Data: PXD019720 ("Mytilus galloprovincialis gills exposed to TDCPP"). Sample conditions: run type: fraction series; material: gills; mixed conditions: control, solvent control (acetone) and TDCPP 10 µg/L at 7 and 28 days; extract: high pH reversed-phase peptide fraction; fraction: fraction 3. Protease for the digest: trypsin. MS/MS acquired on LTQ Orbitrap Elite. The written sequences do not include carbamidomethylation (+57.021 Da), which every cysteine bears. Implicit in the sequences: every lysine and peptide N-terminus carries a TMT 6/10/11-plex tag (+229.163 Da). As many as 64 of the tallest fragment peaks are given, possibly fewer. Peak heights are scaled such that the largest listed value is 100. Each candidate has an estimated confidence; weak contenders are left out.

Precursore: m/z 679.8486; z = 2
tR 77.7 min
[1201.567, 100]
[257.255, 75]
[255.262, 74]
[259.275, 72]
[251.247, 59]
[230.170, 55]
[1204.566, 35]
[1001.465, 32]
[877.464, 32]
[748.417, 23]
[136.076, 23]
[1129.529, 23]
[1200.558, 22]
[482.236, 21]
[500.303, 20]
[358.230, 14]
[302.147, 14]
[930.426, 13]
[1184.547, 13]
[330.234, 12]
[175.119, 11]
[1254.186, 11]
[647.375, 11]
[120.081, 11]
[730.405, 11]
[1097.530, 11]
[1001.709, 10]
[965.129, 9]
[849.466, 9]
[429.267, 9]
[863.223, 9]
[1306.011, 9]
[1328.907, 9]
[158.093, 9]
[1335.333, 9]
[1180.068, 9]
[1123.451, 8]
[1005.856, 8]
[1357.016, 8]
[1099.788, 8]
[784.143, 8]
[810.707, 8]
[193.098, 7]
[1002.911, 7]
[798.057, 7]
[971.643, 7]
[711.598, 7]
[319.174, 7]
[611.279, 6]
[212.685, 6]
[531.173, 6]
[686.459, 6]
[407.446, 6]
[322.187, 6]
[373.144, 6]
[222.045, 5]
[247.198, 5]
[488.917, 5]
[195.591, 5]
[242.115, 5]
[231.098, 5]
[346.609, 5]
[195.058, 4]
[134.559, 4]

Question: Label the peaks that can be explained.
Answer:
ion	m/z
y1 +R	175.12
y3 +GS	319.17
y4 +Y	482.24
y5 +E	611.28
y8 +AFT	930.43
y9 +A	1001.47
b1 +Q	358.23
b2 +A	429.27
b3 +A	500.30
b4 +F	647.38
b5 +T	748.42
b6 +E	877.46
y1-17	158.09
y3-17	302.15
b5-18	730.41
a1	330.23
a6	849.47
Imm-F	120.08
Imm-Y	136.08
whole tag	230.17

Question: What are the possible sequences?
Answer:
  QAAFTEYGSR, confident, 99%

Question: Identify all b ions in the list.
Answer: b1, b2, b3, b4, b5 and b6.